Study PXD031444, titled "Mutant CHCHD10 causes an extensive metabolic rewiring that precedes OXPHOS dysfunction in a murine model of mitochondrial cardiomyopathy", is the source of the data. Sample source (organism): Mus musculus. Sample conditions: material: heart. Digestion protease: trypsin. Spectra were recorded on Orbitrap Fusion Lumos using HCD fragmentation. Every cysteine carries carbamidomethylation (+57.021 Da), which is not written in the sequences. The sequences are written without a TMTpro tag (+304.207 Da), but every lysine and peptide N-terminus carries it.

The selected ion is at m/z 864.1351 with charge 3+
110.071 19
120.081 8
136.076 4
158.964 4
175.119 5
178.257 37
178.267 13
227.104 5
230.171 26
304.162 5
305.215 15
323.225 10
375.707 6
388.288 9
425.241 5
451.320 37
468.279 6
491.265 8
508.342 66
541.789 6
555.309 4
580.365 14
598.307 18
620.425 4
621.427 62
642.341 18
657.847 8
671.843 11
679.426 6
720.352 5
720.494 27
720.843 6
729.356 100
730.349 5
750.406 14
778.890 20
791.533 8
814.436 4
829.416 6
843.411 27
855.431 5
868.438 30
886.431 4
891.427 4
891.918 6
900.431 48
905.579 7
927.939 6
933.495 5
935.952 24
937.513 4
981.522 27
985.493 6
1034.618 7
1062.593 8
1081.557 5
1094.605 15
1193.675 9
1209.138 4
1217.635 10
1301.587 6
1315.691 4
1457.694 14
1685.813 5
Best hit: SRSDVTMNFDVENAVLGK
Conf.: very strong, 99%
Molecular formula: C99[13C]14H186N26[15N]4O36S | Calculated monoisotopic mass: 2589.3718 Da | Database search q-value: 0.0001 | From protein: Coagulation factor XIII A chain (F13a1, Q8BH61) | Organism: Mus musculus | Order not shown by the fragments: S1-D4, T6-M7
Assigned peaks:
| m/z | ion |
|---|---|
| 120.081 | imm(F) |
| 305.215 | intact tag |
| 375.707 | b4²⁺ |
| 425.241 | b5²⁺ |
| 451.320 | y1 |
| 508.342 | y2 |
| 598.307 | b8²⁺ |
| 621.427 | y3 |
| 671.843 | b9²⁺ |
| 720.352 | b10-H2O²⁺ |
| 720.494 | y4 |
| 720.843 | b10-NH3²⁺ |
| 729.356 | b10²⁺ |
| 750.406 | b4 |
| 778.890 | b11²⁺ |
| 791.533 | y5 |
| 843.411 | b12²⁺ |
| 891.427 | b13-H2O²⁺ |
| 891.918 | b13-NH3²⁺ |
| 900.431 | b13²⁺ |
| 905.579 | y6 |
| 933.495 | b6-NH3 |
| 935.952 | b14²⁺ |
| 985.493 | b15²⁺ |
| 1034.618 | y7 |
| 1081.557 | b7 |
| 1457.694 | b10 |
| 1685.813 | b12 |